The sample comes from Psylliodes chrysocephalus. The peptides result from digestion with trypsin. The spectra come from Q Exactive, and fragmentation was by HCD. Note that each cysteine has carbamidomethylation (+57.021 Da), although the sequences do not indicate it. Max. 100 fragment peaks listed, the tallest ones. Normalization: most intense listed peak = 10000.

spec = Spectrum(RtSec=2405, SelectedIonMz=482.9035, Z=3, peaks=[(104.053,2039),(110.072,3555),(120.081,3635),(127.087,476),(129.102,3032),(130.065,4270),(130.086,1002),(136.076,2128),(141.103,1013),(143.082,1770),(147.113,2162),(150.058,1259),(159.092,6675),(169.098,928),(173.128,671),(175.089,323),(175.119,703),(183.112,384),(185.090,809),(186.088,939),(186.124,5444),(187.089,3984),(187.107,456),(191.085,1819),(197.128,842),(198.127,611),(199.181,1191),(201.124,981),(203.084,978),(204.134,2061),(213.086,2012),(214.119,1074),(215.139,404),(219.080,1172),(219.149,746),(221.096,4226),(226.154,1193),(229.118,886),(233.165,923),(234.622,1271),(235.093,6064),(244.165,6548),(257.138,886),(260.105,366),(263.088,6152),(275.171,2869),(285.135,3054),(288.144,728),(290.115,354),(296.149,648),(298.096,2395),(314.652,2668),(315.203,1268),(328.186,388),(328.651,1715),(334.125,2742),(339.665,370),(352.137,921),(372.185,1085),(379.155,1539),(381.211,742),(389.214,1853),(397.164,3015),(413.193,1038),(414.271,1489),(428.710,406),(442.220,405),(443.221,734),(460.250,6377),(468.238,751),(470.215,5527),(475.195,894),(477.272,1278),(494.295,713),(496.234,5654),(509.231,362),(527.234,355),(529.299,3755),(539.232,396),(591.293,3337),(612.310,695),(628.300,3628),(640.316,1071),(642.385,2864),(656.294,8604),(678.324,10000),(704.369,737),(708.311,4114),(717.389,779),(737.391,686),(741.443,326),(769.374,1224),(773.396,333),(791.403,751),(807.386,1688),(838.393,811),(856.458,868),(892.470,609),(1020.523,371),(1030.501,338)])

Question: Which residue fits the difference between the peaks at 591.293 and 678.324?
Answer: The separation is 87.031, consistent with serine (S) at residue mass 87.032.

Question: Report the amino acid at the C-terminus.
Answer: Lysine, K.

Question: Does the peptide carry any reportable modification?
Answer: No, there is none to report.

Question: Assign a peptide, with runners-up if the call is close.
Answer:
1. HFGAGWLSMANAGK (99%)

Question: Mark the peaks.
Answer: 147.113 [y_1 +K] | 204.134 [y_2 +G] | 275.171 [y_3 +A] | 389.214 [y_4 +N] | 460.250 [y_5 +A] | 591.293 [y_6 +M] | 296.149 [y_6(2+)] | 678.324 [y_7 +S] | 339.665 [y_7(2+)] | 791.403 [y_8 +L] | 285.135 [b_2 +HF] | 413.193 [b_4 +GA] | 470.215 [b_5 +G] | 656.294 [b_6 +W] | 328.651 [b_6(2+)] | 769.374 [b_7 +L] | 428.710 [b_8(2+) +S] | 129.102 [y_1-H2O] | 130.086 [y_1-NH3] | 186.124 [y_2-H2O] | 187.107 [y_2-NH3] | 372.185 [y_4-NH3] | 443.221 [y_5-NH3] | 773.396 [y_8-H2O] | 838.393 [b_8-H2O] | 257.138 [a_2] | 442.220 [a_5] | 628.300 [a_6] | 186.088 [internal-GAG] | 290.115 [internal-SMA] | 104.053 [imm(M)] | 110.072 [imm(H)] | 120.081 [imm(F)] | 159.092 [imm(W)]

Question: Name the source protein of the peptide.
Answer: Peptidyl-prolyl cis-trans isomerase (PSYICH_LOCUS11068, A0A9P0D631), residues 136 to 149.